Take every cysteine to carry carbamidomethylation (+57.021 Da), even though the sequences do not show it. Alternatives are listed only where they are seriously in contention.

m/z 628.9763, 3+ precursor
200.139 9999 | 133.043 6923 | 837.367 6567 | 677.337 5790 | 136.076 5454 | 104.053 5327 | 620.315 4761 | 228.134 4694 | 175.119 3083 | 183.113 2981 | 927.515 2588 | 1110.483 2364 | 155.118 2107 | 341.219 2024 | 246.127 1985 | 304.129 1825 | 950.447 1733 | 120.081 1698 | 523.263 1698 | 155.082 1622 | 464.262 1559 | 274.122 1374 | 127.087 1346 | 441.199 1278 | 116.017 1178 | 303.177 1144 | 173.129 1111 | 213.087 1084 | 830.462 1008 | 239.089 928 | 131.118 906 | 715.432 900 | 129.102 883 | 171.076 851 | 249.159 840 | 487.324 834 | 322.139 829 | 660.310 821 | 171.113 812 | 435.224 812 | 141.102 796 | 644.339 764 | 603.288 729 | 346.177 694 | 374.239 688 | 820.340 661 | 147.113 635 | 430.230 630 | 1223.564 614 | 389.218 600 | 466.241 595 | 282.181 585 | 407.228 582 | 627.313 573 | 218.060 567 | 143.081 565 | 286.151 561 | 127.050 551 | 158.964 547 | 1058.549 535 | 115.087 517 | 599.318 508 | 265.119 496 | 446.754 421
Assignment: NLIGTYICICGPGYQR, confident
Modified residues: only the fixed ones
Elemental formula: C82H129N23O24S2
Theoretical neutral mass: 1883.9022 Da
Matched intensity: 66%
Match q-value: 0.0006
From protein: Fibrillin-1 (FBN1, F7CKI7)
Protein positions: 2270-2285
Annotation:
127.087	int. GP-CO
133.043	C(cam) immonium
136.076	Y immonium
155.082	int. GP
171.113	int. IG
175.119	y1+
200.139	a2+
218.060	int. CG
228.134	b2+
246.127	int. IC-CO
265.119	int. TY
274.122	int. IC
286.151	y2-NH3+
303.177	y2+
304.129	int. GTY-H2O
322.139	int. GTY
341.219	b3+
435.224	int. IGTY
466.241	y3+
523.263	y4+
603.288	y5-NH3+
620.315	y5+
644.339	b6-H2O+
660.310	y6-NH3+
677.337	y6+
820.340	y7-NH3+
837.367	y7+
950.447	y8+
1110.483	y9+
1223.564	y10+

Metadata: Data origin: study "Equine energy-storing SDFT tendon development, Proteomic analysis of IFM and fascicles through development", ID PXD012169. The sample derives from Equus caballus. The sample: material: superficial digital flexor tendon interfascicular matrix; time: 1-2 years. Protein digestion was performed with trypsin. Data were collected on Q Exactive.